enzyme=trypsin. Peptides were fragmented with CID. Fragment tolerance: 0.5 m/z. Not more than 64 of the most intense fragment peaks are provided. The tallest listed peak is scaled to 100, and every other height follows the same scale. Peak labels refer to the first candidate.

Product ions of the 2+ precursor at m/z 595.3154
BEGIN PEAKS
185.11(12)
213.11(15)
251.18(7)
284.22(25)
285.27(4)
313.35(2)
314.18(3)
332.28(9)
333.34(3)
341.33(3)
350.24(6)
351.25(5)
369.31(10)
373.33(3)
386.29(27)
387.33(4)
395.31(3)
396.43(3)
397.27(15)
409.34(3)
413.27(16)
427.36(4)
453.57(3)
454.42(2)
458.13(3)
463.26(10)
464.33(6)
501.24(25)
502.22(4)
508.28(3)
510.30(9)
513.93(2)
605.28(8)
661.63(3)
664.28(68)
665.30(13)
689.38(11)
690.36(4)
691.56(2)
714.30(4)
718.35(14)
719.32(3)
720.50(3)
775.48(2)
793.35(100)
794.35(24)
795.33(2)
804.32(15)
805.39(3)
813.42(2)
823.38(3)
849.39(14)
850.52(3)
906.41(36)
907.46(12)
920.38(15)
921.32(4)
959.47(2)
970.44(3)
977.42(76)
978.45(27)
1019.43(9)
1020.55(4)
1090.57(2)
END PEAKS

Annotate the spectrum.
386.29 [y(3)] | 501.24 [y(4)] | 664.28 [y(5)] | 793.35 [y(6)] | 906.41 [y(7)] | 977.42 [y(8)] | 1090.57 [y(9)] | 213.11 [b(2)] | 284.22 [b(3)] | 397.27 [b(4)] | 689.38 [b(6)] | 804.32 [b(7)] | 959.47 [y(8)-H2O] | 508.28 [b(5)-H2O] | 185.11 [a(2)] | 369.31 [a(4)] | 387.33 [y(3) M+1] | 502.22 [y(4) M+1] | 665.30 [y(5) M+1] | 690.36 [b(6) M+1] | 794.35 [y(6) M+1] | 805.39 [b(7) M+1] | 907.46 [y(7) M+1] | 978.45 [y(8) M+1]

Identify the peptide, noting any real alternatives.
VIAIEYDPNR - 99%

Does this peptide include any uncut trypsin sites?
No, none.

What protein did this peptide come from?
Large ribosomal subunit protein uL2 (rplB, Q6MJ17, Bdellovibrio bacteriovorus), residues 78 to 87.

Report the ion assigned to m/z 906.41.
m/z 906.41 corresponds to y(7), i.e. the last 7 residues (IEYDPNR), charge 1+.